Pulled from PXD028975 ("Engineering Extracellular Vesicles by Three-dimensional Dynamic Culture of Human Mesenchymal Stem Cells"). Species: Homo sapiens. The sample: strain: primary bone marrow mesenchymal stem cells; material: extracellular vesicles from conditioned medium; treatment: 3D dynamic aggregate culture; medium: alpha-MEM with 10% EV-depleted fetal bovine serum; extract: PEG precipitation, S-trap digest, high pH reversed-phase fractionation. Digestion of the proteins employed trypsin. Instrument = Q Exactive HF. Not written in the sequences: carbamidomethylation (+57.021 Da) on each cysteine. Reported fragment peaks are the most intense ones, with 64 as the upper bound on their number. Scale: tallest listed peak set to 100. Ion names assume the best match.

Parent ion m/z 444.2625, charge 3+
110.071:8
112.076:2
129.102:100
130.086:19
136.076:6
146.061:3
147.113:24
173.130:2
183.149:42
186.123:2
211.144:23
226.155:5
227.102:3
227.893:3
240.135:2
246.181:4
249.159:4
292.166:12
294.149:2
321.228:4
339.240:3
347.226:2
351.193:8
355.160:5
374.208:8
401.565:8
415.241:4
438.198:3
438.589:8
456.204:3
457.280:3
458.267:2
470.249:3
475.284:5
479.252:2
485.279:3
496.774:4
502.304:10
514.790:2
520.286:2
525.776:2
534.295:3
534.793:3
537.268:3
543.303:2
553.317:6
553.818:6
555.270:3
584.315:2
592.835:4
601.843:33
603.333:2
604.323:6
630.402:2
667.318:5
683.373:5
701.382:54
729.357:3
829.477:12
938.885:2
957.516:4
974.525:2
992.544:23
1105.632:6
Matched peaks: y1 (147.113), y2 (246.181), y3 (347.226), y4 (475.284), y5 (604.323), y6 (701.382), y6++ (351.193), y7 (829.477), y7++ (415.241), y8 (992.544), y8++ (496.774), y9 (1105.632), y9++ (553.317), y10++ (601.843), y10+++ (401.565), b2 (226.155), b3 (339.240), b4 (502.304), b5 (630.402), b9++ (543.303), b10++ (592.835), y1-H2O (129.102), y1-NH3 (130.086), y4-H2O (457.280), y4-NH3 (458.267), y6-H2O (683.373), y8-H2O (974.525), b3-H2O (321.228), b4-NH3 (485.279), b9-H2O++ (534.295), b9-NH3++ (534.793), precursor-NH3+++ (438.589), PI-CO internal (183.149), PI internal (211.144), PE internal (227.102), YK internal (292.166), PEQ internal (355.160), PIY internal (374.208), Imm-Y (136.076), y9++ 13C (553.818)
Top hit: KPIYKPEQTVK (confident)
Modifications: none
Formula: C62H103N15O17
Monoisotopic mass: 1329.7656 Da
Mass error: +0.0 ppm
Matched intensity: 88%
Bond coverage: 10 of 10
Species: Bos taurus
Termini: one end was not made by the enzyme